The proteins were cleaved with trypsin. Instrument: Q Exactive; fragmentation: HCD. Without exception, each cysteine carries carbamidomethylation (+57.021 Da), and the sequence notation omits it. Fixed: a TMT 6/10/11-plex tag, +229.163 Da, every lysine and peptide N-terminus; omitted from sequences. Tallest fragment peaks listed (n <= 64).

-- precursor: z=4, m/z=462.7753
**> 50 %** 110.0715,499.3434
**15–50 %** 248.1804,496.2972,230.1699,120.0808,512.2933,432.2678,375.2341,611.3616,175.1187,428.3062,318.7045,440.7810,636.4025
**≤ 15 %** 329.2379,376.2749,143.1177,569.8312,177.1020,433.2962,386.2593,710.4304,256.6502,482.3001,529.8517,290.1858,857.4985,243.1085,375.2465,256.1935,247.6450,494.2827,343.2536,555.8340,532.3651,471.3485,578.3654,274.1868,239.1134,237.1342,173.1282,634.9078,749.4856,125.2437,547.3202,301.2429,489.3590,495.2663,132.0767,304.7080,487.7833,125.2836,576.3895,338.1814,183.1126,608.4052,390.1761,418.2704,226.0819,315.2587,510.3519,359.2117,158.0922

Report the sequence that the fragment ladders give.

The precursor sits at m/z 462.7753 with charge 4+, so the neutral mass is 1847.072 Da.

Reading from the C-terminal end, the y series starts at water plus a proton (19.018):
y1 175.1187: +156.1009 = R
y2 274.1868: +99.0681 = V
y3 375.2341: +101.0473 = T
y4 512.2933: +137.0592 = H
y5 611.3616: +99.0683 = V
y6 710.4304: +99.0688 = V
y7 857.4985: +147.0681 = F
From the last y ion to the intact peptide (MH+): 990.58 = residues left unassigned

b fragments, read from the N-terminus, starting with one proton (1.007):
b1 329.2379: +328.2306 = V with the terminal +229.16
b2 428.3062: +99.0683 = V
b3 499.3434: +71.0372 = A
b4 636.4025: +137.0591 = H
b5 749.4856: +113.0831 = L/I

Across the two ladders, b 749.4856 to the complement of y 857.4985: 242.10 = a gap that fits N + Q (order open)

These steps get as far as VVAHL[gap 242.10]FVVHTVR, leaving the gaps open. L stands for leucine or isoleucine, which have the same mass.

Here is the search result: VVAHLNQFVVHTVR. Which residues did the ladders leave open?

Gap 242.10 -> NQ (242.102)
Calculated mass 1847.073 Da; observed 1847.072 Da.

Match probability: 99%
Fragment assignments:
175.1187,y1 +R
274.1868,y2 +V
375.2341,y3 +T
512.2933,y4 +H
256.6502,y4++
611.3616,y5 +V
710.4304,y6 +V
857.4985,y7 +F
329.2379,b1 +V
428.3062,b2 +V
499.3434,b3 +A
636.4025,b4 +H
318.7045,b4++
749.4856,b5 +L
375.2465,b5++
432.2678,b6++ +N
496.2972,b7++ +Q
569.8312,b8++ +F
158.0922,y1-NH3
494.2827,y4-H2O
495.2663,y4-NH3
247.6450,y4-H2O++
487.7833,b7-NH3++
301.2429,a1
471.3485,a3
608.4052,a4
237.1342,VH internal
239.1134,HT internal
243.1085,NQ internal
338.1814,VHT internal
390.1761,NQF internal
110.0715,imm(H)
120.0808,imm(F)
230.1699,whole tag